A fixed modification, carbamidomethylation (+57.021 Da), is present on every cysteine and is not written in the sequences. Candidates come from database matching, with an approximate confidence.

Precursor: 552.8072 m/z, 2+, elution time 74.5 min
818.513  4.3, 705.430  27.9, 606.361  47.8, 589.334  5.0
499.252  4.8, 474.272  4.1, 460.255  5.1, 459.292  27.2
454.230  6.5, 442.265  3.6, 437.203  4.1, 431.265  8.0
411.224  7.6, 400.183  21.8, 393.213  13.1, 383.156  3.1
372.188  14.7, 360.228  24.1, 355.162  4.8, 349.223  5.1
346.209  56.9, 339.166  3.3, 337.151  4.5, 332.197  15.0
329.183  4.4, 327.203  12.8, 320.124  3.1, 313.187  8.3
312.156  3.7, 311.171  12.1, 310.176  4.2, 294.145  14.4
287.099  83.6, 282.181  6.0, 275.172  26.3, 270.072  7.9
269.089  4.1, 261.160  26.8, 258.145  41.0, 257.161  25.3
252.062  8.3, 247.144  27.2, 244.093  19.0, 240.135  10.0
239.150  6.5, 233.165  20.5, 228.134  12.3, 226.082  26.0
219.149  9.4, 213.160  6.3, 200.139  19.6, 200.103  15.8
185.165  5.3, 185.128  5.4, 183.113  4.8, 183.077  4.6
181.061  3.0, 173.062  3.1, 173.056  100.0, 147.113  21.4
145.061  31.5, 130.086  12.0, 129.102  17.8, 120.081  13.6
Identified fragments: {"120.08": "F immonium", "129.10": "y1-18", "130.09": "y1-17", "145.06": "a1", "147.11": "y1", "173.06": "b1", "185.13": "int(LA)", "185.17": "int(LV-28)", "200.10": "int(AQ)", "200.14": "int(NL-28)", "213.16": "int(LV)", "219.15": "int(VF-28)", "228.13": "int(NL)", "233.17": "int(FL-28)", "247.14": "int(VF)", "257.16": "y2-18", "258.15": "y2-17", "261.16": "int(FL)", "269.09": "b2-18", "270.07": "b2-17", "275.17": "y2", "287.10": "b2", "313.19": "int(LAQ)", "327.20": "int(NLV)", "329.18": "y3-17", "332.20": "int(FLA)", "346.21": "y3", "360.23": "int(LVF)", "372.19": "a3", "383.16": "b3-17", "400.18": "b3", "431.27": "int(VFLA)", "442.27": "y4-17", "459.29": "y4", "460.26": "int(FLAQ)", "474.27": "int(NLVF)", "499.25": "b4", "589.33": "y5-17", "606.36": "y5", "705.43": "y6", "818.51": "y7"}
Proposed peptide: [Carbamyl]-ENLVFLAQK
Chance of being right: 99%
Mods: carbamylation on the N-terminus
Theoretical neutral mass: 1103.5975 Da
Explained intensity: 82%
Measured neutral mass: 1103.600 Da
Residues the ladder does not order: none

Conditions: Sample: Homo sapiens. Conditions of this sample: clinical group: histologically normal; time: fetal; material: placenta; extract: basic reversed-phase peptide fractionation; method: basic reversed-phase fractionation, LTQ Orbitrap Elite; fraction: 24. The proteins underwent trypsin digestion. Precursor fragmentation: HCD.